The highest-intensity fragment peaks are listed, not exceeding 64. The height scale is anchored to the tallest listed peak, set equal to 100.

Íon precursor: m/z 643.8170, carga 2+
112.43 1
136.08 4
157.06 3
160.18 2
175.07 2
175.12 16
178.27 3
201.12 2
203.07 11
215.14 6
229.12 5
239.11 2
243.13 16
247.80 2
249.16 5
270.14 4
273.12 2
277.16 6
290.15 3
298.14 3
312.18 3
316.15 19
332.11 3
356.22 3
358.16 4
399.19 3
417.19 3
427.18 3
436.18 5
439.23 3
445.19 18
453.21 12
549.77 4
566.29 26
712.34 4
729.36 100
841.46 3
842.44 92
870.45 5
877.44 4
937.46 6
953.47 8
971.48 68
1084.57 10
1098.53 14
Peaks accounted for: {"y1 +R": 175.12, "y2 +D": 290.15, "y3 +Y": 453.21, "y4 +L": 566.29, "y5 +Y": 729.36, "y6 +I": 842.44, "y7 +E": 971.48, "y8 +L": 1084.57, "b2 +SD": 203.07, "b3 +L": 316.15, "b4 +E": 445.19, "y2-NH3": 273.12, "y3-NH3": 436.18, "y7-H2O": 953.47, "b3-H2O": 298.14, "b4-H2O": 427.18, "a2": 175.07, "internal DL-CO": 201.12, "internal LE-CO": 215.14, "internal DL": 229.12, "internal LE": 243.13, "internal IY-CO": 249.16, "internal IY": 277.16, "internal LEI": 356.22, "imm(Y)": 136.08}
Call: SDLEIYLYDR 0.99
Molecular formula: C58H87N13O20 | Calculated mass: 1285.6190 Da | Mass error: +0.3 ppm | Matched intensity: 86% | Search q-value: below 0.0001

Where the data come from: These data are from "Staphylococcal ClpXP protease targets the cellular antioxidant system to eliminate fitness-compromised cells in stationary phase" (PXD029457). The biological material was derived from Staphylococcus aureus. Digest: trypsin. Acquired on Orbitrap Fusion Lumos.